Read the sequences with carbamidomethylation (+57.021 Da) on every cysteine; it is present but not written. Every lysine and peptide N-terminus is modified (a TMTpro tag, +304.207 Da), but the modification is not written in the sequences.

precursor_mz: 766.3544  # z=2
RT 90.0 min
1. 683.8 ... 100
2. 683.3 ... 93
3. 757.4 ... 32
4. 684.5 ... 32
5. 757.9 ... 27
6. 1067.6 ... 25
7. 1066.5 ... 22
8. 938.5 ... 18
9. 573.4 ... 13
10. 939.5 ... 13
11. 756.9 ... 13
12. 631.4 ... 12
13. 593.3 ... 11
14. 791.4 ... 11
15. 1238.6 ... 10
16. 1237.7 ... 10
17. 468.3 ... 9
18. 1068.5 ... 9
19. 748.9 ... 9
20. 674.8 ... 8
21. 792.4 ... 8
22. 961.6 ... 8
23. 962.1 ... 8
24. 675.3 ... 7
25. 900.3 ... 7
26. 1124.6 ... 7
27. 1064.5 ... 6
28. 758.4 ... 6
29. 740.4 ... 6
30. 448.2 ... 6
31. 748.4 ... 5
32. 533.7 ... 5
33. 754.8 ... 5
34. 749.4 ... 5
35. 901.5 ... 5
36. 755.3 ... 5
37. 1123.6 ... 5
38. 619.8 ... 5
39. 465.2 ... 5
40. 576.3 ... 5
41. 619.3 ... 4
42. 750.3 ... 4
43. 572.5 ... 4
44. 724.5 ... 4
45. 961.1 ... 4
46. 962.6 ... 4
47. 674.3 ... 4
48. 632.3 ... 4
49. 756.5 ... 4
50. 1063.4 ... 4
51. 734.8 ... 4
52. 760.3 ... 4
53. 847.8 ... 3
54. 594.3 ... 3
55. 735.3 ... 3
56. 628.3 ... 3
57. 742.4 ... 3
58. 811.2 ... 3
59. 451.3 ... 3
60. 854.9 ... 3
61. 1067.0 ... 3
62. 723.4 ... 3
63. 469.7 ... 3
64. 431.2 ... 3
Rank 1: ILTCM(ox)QGMEE - 90%
Modified residues: oxidation on M5
Formula: C56[13C]7H107N13[15N]2O22S3
Precursor mass error: -7.2 ppm
Bond coverage: 4 of 9
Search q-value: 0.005
Neutral mass: 1530.694 Da
Termini: one end was not made by the enzyme
Stretches of unproven order: I1-T3, C4-M5, M8-E10
Peak assignments:
  465.2 y4
  593.3 y5
  594.3 y5 iso1
  757.4 precursor-18^2+
  900.3 y7
  1067.6 b6
  1068.5 b6 iso1
  1124.6 b7
  1237.7 b8-18
  1238.6 b8-17

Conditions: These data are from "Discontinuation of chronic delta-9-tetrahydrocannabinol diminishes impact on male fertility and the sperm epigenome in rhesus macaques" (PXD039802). Source organism: Macaca mulatta. Sample details: run type: fraction series; material: seminal fluid; mixed conditions: pre-THC, moderate THC, heavy THC and post-discontinuation samples plus pooled reference. Cleavage enzyme: trypsin. The mass spectrometer used for acquisition was Orbitrap Fusion. Fragment tolerance: 0.5 m/z.